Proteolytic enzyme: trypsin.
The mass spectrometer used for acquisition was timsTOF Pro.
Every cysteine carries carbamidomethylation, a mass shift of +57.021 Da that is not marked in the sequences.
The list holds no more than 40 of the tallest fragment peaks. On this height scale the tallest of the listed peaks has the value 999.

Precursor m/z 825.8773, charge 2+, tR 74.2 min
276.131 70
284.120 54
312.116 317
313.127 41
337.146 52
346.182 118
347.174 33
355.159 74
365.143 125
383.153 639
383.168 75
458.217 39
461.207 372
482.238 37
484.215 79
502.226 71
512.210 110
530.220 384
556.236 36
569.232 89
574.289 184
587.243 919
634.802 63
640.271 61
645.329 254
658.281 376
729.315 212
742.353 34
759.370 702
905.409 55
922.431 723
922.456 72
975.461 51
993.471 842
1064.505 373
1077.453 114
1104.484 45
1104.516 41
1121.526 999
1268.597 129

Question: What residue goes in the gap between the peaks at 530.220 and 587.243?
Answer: Measured gap 57.023 versus residue mass 57.021: a match to glycine (G).

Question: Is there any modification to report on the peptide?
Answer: Yes; cyclisation to pyroglutamate on the N-terminus.

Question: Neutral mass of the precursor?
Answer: 1649.740 Da [(m/z − 1.00728) × 2].

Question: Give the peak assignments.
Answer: internal-AFG 276.131 | a3 284.120 | b3 312.116 | y3 346.182 | a4 355.159 | b4-H2O 365.143 | b4 383.153 | y4 461.207 | a5 502.226 | b5-H2O 512.210 | b5 530.220 | b6-H2O 569.232 | y5 574.289 | b6 587.243 | y12++ 634.802 | b7-H2O 640.271 | y6 645.329 | b7 658.281 | b8 729.315 | y7-NH3 742.353 | y7 759.370 | y8-NH3 905.409 | y8 922.431 | y9-H2O 975.461 | y9 993.471 | y10 1064.505 | b11 1077.453 | y11-NH3 1104.516 | y11 1121.526 | y12 1268.597

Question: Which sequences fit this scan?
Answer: [Gln->pyro-Glu]-QAEAFGAAYNAIDGNR
Probability correct: 0.99